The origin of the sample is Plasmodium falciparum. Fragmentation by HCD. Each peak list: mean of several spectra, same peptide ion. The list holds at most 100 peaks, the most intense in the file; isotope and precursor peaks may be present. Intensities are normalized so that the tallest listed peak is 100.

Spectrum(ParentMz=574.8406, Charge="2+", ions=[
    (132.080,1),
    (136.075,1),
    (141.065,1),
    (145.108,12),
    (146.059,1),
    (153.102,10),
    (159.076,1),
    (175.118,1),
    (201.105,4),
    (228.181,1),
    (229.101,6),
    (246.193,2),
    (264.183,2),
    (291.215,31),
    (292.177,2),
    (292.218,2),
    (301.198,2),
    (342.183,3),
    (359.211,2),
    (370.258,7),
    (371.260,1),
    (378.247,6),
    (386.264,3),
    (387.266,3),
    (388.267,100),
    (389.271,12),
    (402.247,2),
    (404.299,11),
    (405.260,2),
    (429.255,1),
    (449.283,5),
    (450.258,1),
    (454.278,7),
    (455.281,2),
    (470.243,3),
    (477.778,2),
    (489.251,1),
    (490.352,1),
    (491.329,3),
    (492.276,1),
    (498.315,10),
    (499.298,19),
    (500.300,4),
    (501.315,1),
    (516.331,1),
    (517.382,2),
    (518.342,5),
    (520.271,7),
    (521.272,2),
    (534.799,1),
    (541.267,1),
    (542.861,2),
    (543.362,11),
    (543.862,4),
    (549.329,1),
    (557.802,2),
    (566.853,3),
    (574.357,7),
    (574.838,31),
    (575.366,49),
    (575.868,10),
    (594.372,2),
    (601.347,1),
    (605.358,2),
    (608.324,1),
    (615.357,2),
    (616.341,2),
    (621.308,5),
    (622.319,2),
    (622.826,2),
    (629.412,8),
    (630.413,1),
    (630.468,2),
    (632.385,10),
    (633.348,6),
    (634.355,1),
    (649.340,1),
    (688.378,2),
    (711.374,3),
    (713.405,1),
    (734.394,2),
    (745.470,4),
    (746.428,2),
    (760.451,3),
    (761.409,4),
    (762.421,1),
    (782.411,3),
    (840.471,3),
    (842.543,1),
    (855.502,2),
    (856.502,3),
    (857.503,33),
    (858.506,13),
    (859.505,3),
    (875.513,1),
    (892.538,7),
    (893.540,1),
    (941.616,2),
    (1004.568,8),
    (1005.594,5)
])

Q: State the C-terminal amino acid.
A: K, that is, lysine.

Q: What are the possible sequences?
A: (itraq4)-FPMLQPK(itraq4), probability 99%

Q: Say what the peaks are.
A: intact tag = 145.108 | int(PM-CO) = 201.105 | int(PM) = 229.101 | a1 = 264.183 | y1 = 291.215 | b1 = 292.177 | y1 isotope = 292.218 | int(PML) = 342.183 | y2-H2O = 370.258 | y2-H2O isotope = 371.260 | y2 = 388.267 | y2 isotope = 389.271 | y6++ = 429.255 | int(PMLQ) = 470.243 | a3 = 492.276 | y3-H2O = 498.315 | y3-NH3 = 499.298 | y3-NH3 isotope = 500.300 | y3 = 516.331 | b3 = 520.271 | b3 isotope = 521.272 | p++ = 574.838 | y4 = 629.412 | y4 isotope = 630.413 | y5 = 760.451 | b5 = 761.409 | b5 isotope = 762.421 | y6 = 857.503 | y6 isotope = 858.506 | y6 2nd isotope = 859.505

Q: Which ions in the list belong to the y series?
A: y1, y2, y3, y4, y5 and y6.